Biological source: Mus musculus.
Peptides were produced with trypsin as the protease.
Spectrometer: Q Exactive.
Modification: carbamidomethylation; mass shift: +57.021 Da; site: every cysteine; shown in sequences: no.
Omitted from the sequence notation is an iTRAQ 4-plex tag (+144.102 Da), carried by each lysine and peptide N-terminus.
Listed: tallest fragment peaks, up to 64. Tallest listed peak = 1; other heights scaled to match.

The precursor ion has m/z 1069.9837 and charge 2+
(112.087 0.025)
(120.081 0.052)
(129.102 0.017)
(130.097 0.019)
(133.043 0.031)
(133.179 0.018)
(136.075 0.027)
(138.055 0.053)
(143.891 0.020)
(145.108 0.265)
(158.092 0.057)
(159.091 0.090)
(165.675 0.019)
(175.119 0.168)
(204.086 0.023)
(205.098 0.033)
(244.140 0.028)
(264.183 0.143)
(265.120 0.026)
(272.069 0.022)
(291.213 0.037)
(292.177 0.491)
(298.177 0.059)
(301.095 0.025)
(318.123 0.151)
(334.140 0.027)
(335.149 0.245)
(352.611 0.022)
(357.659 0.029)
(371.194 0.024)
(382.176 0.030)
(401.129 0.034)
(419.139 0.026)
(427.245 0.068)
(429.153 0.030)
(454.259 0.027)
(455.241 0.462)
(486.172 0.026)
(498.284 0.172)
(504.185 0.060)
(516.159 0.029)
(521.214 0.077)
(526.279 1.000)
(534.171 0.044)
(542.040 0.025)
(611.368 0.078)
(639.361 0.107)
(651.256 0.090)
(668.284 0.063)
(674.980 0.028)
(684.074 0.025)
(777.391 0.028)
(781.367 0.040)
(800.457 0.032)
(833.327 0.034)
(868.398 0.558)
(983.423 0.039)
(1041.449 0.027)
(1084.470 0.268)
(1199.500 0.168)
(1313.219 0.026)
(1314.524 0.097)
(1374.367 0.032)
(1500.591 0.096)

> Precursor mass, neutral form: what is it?
Evaluating 2 × (m/z − 1.00728) gives 2137.953 Da.

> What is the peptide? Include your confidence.
FYAIWDDTDSLFGECR
Confidence in the match: 99%

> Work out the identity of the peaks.
175.119 is y1+, 335.149 is y2+, 521.214 is y4+, 668.284 is y5+, 781.367 is y6+, 868.398 is y7+, 983.423 is y8+, 1084.470 is y9+, 1199.500 is y10+, 1314.524 is y11+, 1500.591 is y12+, 292.177 is b1+, 455.241 is b2+, 526.279 is b3+, 639.361 is b4+, 158.092 is y1-NH3+, 318.123 is y2-NH3+, 504.185 is y4-NH3+, 651.256 is y5-NH3+, 264.183 is a1+, 427.245 is a2+, 498.284 is a3+, 611.368 is a4+, 205.098 is int(FG), 334.140 is int(FGE), 419.139 is int(DTDS), 112.087 is R-NH3 immonium, 120.081 is F immonium, 133.043 is C(cam) immonium, 136.075 is Y immonium, 159.091 is W immonium, 145.108 is whole tag

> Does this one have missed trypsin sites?
Count: 0.